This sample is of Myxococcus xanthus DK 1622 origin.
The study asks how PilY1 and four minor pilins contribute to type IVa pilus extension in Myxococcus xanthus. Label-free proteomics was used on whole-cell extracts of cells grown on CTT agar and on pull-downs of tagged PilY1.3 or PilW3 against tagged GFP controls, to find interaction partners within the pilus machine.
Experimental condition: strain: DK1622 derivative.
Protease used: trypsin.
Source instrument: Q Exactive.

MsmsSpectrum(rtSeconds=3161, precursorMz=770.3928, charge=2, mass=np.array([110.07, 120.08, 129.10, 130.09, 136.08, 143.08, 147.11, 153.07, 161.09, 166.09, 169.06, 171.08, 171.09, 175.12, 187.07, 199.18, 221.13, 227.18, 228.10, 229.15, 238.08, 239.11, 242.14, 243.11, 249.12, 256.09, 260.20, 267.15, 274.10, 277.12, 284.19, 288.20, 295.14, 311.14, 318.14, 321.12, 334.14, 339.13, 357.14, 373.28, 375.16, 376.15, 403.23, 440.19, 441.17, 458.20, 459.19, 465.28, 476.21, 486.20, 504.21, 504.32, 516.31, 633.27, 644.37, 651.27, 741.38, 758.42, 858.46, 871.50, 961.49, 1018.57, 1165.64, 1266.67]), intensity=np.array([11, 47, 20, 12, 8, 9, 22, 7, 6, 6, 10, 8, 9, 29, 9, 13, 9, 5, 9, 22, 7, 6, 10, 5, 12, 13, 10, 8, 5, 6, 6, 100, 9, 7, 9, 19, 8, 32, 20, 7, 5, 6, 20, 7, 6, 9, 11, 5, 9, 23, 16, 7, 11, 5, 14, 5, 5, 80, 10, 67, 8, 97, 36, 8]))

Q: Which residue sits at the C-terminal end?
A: Residue: arginine (R).

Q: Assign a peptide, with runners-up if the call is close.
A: EGSTFFINQIDIR
Certainty: 0.99
Competing matches: none in contention

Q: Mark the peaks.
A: 288.20 y2, 1018.57 y8, 758.42 y6, 871.50 y7, 120.08 imm(F), 1165.64 y9, 175.12 y1, 357.14 b4-H2O, 403.23 y3, 504.21 b5-H2O, 644.37 y5, 256.09 b3-H2O, 249.12 internal-TF, 516.31 y4, 169.06 b2-H2O, 221.13 internal-TF-CO, 187.07 b2, 295.14 internal-FF, 267.15 internal-FF-CO, 274.10 b3, 741.38 y6-NH3, 243.11 internal-NQ, 651.27 b6-H2O

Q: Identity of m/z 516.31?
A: m/z 516.31: y4, the last 4 residues (IDIR), charge 1+.

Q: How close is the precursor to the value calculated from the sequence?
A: Computed m/z 770.3937, giving -1.2 ppm error.